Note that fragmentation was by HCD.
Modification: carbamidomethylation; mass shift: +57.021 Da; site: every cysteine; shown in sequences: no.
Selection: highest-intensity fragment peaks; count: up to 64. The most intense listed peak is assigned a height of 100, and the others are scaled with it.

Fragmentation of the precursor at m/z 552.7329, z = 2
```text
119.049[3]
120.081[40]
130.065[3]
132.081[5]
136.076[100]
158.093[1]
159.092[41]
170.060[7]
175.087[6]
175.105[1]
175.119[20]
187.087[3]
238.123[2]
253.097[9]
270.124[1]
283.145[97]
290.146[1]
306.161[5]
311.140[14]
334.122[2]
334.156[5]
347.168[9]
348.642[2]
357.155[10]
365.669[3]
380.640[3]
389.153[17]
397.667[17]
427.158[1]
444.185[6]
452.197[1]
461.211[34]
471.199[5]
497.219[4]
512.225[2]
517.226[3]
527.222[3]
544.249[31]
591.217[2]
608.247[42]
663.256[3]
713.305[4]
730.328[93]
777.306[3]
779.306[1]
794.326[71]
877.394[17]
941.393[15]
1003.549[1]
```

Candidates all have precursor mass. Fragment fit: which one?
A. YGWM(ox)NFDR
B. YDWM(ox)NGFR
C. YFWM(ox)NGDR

Answer: C (YFWM(ox)NGDR). Matching the b and y ions to the spectrum gives 4 for A, 3 for B and 11 for C.

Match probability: 99%
Fragment annotation: 120.081 Imm-F | 136.076 Imm-Y | 158.093 y1-NH3+ | 159.092 Imm-W | 175.119 y1+ | 283.145 a2+ | 290.146 y2+ | 306.161 internal-FW-CO | 311.140 b2+ | 334.122 internal-WM(ox) | 334.156 internal-FW | 347.168 y3+ | 365.669 y6-CH4SO++ | 389.153 y6-NH3++ | 397.667 y6++ | 444.185 y4-NH3+ | 461.211 y4+ | 471.199 y7++ | 497.219 b3+ | 544.249 y5-CH4SO+ | 591.217 y5-NH3+ | 608.247 y5+ | 730.328 y6-CH4SO+ | 777.306 y6-NH3+ | 794.326 y6+ | 877.394 y7-CH4SO+ | 941.393 y7+